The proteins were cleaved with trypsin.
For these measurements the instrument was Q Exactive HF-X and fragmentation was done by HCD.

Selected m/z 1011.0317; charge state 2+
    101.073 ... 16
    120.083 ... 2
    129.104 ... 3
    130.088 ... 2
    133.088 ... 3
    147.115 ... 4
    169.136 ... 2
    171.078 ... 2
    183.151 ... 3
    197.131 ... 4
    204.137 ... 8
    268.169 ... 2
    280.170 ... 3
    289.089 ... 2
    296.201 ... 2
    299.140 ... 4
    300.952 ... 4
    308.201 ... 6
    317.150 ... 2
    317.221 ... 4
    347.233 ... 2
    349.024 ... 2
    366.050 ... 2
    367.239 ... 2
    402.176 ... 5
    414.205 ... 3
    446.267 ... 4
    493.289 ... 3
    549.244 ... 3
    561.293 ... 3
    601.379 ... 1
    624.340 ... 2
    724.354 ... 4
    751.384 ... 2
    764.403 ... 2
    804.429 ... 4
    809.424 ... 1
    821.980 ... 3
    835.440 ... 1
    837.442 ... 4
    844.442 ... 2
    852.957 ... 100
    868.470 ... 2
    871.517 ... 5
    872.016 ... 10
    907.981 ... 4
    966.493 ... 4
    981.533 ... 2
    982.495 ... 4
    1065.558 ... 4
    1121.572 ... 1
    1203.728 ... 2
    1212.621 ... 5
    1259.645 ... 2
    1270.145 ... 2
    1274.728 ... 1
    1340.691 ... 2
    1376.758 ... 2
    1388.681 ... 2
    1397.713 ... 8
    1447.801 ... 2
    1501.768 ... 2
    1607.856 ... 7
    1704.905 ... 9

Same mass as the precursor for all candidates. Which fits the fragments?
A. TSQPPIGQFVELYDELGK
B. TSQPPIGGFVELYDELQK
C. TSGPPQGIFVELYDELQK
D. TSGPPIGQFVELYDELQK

A
Number of matched b and y ions: 20 for A, 10 for B, 1 for C and 1 for D.

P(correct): 0.99
Identified fragments: 852.957 (y15 2+) | 101.073 (imm(Q)) | 1704.905 (y15) | 204.137 (y2) | 1397.713 (y12) | 1607.856 (y14) | 308.201 (internal-PPI) | 1212.621 (y10) | 907.981 (y16-H2O 2+) | 147.115 (y1) | 966.493 (y8) | 317.221 (y3) | 804.429 (y14 2+) | 299.140 (b3-H2O) | 724.354 (y6) | 1065.558 (y9) | 446.267 (y4) | 837.442 (y7) | 561.293 (y5) | 129.104 (y1-H2O) | 414.205 (b4) | 120.083 (imm(F)) | 268.169 (internal-PIG) | 624.340 (b6) | 317.150 (b3) | 844.442 (y15-NH3 2+) | 1340.691 (y11) | 171.078 (b2-H2O) | 130.088 (y1-NH3) | 809.424 (b8)